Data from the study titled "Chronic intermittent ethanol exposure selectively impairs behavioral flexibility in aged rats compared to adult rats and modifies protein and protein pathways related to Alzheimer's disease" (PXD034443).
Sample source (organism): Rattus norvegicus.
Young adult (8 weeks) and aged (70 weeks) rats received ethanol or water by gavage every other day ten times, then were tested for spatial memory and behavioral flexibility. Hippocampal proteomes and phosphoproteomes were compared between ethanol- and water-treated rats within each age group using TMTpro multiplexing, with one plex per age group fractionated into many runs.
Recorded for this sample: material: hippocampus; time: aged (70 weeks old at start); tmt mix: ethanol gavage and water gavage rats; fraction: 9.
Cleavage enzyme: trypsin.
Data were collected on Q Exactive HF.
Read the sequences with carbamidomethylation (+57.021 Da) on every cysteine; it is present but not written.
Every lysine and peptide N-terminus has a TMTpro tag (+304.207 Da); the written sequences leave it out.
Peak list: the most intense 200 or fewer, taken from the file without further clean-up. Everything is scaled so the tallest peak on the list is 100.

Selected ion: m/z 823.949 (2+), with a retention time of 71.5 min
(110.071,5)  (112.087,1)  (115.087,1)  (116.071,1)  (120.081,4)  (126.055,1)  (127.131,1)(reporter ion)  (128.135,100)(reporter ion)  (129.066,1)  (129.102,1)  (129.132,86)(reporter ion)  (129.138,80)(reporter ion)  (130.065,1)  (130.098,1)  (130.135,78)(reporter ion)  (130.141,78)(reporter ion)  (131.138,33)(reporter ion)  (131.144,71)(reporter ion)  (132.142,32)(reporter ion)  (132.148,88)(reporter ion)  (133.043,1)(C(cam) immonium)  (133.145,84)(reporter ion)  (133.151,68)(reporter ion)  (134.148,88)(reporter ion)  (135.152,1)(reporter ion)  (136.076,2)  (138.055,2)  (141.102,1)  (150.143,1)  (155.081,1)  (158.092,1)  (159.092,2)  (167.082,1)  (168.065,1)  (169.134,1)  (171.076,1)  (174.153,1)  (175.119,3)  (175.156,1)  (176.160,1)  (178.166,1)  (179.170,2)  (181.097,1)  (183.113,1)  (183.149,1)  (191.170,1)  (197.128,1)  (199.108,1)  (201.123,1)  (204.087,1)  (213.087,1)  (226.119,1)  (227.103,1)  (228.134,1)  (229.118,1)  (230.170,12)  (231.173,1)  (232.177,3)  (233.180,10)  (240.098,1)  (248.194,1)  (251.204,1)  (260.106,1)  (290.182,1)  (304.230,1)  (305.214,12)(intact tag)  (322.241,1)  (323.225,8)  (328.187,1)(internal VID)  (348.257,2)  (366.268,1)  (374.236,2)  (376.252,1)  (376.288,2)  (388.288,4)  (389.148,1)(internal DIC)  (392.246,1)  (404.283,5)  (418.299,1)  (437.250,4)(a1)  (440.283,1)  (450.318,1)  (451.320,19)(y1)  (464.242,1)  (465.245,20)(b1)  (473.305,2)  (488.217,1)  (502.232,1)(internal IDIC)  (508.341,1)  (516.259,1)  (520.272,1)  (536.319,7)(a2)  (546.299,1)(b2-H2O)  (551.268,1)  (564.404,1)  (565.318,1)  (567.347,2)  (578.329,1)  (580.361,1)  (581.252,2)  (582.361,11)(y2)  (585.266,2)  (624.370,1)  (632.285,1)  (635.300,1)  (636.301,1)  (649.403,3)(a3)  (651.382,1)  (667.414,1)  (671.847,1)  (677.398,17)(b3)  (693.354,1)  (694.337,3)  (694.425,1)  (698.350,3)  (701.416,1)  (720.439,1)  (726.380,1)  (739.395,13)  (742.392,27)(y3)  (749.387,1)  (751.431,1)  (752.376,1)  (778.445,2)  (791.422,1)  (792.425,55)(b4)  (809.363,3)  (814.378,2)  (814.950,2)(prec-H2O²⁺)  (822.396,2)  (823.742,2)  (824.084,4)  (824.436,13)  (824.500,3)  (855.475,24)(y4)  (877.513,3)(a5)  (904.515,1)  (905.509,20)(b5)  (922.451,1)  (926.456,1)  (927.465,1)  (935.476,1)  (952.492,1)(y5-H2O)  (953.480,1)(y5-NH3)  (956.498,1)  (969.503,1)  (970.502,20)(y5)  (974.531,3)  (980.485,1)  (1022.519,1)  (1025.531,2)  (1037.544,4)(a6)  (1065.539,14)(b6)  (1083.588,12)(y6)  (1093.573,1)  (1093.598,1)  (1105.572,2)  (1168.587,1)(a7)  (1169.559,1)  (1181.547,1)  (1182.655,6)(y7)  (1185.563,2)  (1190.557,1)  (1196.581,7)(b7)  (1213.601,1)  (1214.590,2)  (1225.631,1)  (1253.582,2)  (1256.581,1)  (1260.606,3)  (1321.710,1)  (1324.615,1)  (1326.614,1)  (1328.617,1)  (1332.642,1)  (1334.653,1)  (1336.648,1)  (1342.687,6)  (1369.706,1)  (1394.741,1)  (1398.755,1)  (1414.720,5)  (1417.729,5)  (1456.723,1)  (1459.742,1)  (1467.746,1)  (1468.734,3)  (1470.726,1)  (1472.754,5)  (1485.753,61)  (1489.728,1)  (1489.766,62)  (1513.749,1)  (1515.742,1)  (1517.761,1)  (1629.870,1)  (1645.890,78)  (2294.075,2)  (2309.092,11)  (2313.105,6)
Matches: {"CVIDICMK": 0.99}
PTMs: only the fixed ones
Elemental formula: C58[13C]14H125N13[15N]4O19S3
Bond coverage: 7 of 7
Measured neutral mass: 1645.883 Da
Order taken from the database: none